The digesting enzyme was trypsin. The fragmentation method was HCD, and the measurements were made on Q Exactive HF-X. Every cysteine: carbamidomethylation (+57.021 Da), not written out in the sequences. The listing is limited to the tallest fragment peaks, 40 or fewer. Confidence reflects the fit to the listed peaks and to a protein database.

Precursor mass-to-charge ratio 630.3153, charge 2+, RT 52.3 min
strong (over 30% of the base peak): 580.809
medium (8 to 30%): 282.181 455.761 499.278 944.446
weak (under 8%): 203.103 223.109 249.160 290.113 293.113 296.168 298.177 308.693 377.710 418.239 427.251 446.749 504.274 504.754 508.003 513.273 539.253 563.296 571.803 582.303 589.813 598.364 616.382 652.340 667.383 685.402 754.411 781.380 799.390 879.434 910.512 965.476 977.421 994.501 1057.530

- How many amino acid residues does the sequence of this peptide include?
  Its length is 10 residues.

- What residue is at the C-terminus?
  Arginine [R].

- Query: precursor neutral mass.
  1258.616 Da; that is (m/z − 1.00728) times 2.

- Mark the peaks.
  {"y2 +DR(+6.02)": 296.17, "y4 +QD": 539.25, "y5 +I": 652.34, "y6 +E": 781.38, "y7 +Y": 944.45, "y8 +I": 1057.53, "b2 +TT": 203.10, "b3-H2O": 298.18}

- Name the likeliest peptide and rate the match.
  TTIYEIQDDR(+6.02)
P(correct): 0.99